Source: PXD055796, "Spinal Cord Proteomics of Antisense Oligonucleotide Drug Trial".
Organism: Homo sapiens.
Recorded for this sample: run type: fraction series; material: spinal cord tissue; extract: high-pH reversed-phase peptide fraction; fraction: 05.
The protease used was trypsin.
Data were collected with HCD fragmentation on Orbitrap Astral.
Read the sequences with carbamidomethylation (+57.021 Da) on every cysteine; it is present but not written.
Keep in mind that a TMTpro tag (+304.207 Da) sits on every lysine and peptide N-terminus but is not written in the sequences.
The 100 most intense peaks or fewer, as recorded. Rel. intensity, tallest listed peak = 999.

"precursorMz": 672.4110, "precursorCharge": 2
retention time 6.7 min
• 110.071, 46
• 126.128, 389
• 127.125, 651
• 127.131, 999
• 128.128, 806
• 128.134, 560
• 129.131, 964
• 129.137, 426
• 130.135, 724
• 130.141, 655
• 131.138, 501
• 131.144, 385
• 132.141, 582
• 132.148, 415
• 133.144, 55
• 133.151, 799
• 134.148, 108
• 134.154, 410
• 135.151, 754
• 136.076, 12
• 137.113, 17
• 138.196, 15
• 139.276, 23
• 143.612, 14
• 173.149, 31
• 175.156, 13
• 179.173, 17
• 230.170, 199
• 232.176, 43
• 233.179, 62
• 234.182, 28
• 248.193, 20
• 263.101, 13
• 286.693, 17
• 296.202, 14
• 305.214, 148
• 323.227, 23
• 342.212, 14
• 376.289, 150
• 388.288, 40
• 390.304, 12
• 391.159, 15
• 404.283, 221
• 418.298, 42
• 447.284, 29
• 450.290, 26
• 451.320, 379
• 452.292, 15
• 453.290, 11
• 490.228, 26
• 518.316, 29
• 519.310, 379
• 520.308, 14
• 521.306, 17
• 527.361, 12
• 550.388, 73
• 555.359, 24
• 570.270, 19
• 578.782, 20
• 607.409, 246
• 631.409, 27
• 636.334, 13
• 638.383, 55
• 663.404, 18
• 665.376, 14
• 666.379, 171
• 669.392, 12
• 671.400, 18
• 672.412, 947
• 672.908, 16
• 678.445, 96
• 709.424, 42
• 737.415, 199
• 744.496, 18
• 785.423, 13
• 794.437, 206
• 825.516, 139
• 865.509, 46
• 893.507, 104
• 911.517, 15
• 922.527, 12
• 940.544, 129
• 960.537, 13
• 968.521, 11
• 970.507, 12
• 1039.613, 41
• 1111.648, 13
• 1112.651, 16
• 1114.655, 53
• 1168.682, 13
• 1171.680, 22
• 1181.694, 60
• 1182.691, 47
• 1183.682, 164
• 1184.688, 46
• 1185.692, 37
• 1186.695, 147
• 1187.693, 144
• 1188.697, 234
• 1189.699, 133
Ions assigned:
* 127.131 = reporter ion
* 129.131 = reporter ion
* 672.412 = precursor 2+
* 128.128 = reporter ion
* 133.151 = reporter ion
* 135.151 = reporter ion
* 130.135 = reporter ion
* 130.141 = reporter ion
* 127.125 = reporter ion
* 132.141 = reporter ion
* 128.134 = reporter ion
* 131.138 = reporter ion
* 129.137 = reporter ion
* 132.148 = reporter ion
* 134.154 = reporter ion
* 126.128 = reporter ion
* 131.144 = reporter ion
* 451.320 = y1
* 519.310 = b2
* 607.409 = y3
* 404.283 = b1
* 794.437 = b5
* 737.415 = b4
* 666.379 = b3
* 376.289 = a1
* 305.214 = tag ion
* 825.516 = y5
* 940.544 = y6
* 134.148 = reporter ion
* 893.507 = b6
* 678.445 = y4
* 550.388 = y2
* 133.144 = reporter ion
* 638.383 = a3
* 865.509 = a6
* 709.424 = a4
* 663.404 = precursor-H2O 2+
* 672.908 = precursor 2+ iso1
* 391.159 = internal-DFAG
* 520.308 = b2 iso1
* 263.101 = internal-DF
* 922.527 = y6-H2O
Likeliest peptide: VDFAGVK
Assignment confidence: 99%
Not ruled out: none
Molecular formula: C50[13C]14H104N10[15N]4O16
Calculated monoisotopic mass: 1342.8106 Da
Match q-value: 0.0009
Protein match: Catechol O-methyltransferase (COMT, P21964)
Residues: 153-159
Protein's organism: Homo sapiens
Neutral mass: 1342.807 Da